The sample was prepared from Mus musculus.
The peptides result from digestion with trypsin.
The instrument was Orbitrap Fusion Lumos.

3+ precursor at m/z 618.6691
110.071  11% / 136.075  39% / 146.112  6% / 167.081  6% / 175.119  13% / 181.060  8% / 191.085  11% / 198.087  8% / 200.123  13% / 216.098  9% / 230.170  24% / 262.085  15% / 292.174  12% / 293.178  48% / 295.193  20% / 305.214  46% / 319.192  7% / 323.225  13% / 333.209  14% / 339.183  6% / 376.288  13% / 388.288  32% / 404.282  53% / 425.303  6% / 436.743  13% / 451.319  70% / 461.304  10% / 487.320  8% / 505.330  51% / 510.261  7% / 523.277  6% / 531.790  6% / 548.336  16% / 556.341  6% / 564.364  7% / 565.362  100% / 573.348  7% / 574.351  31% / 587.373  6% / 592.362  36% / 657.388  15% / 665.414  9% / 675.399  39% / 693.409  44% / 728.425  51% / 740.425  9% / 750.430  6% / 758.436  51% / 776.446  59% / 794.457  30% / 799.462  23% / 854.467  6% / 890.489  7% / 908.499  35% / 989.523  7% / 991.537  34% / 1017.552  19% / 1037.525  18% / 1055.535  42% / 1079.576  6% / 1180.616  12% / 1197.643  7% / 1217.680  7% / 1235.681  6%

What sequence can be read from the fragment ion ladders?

Precursor neutral mass is 1852.985 Da (m/z 618.6691, charge state 3+).

Reading from the C-terminal end, the y series starts at water plus a proton (19.018):
y1 451.319: +432.301 = K(+304.21)
y2 565.362: +114.043 = N
y3 728.425: +163.063 = Y
y4 799.462: +71.037 = A
Gap from the last y ion to MH+: 1054.53 = a gap of unknown composition

Here is the b series, read from the N-terminus and starting from a proton (1.007):
b1 404.282: +403.275 = V with the terminal +304.21
b2 505.330: +101.048 = T
b3 592.362: +87.032 = S
b4 693.409: +101.047 = T
b5 794.457: +101.048 = T
b6 908.499: +114.042 = N
b7 1055.535: +147.036 = M(+15.99)

[TMTpro]-VTSTTNM[Oxidation]AYNK[TMTpro] matches; calculated mass 1852.985 Da.

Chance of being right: 99%
Peaks accounted for: 451.319 (y1); 565.362 (y2); 728.425 (y3); 799.462 (y4); 404.282 (b1); 505.330 (b2); 592.362 (b3); 693.409 (b4); 794.457 (b5); 908.499 (b6); 1055.535 (b7); 548.336 (y2-NH3); 487.320 (b2-H2O); 574.351 (b3-H2O); 675.399 (b4-H2O); 776.446 (b5-H2O); 890.489 (b6-H2O); 991.537 (b7-CH4SO); 1037.525 (b7-H2O); 376.288 (a1); 564.364 (a3); 665.414 (a4); 198.087 (internal-TN-H2O); 216.098 (internal-TN); 262.085 (internal-NM[Oxidation]); 136.075 (imm. Y); 305.214 (cleaved tag)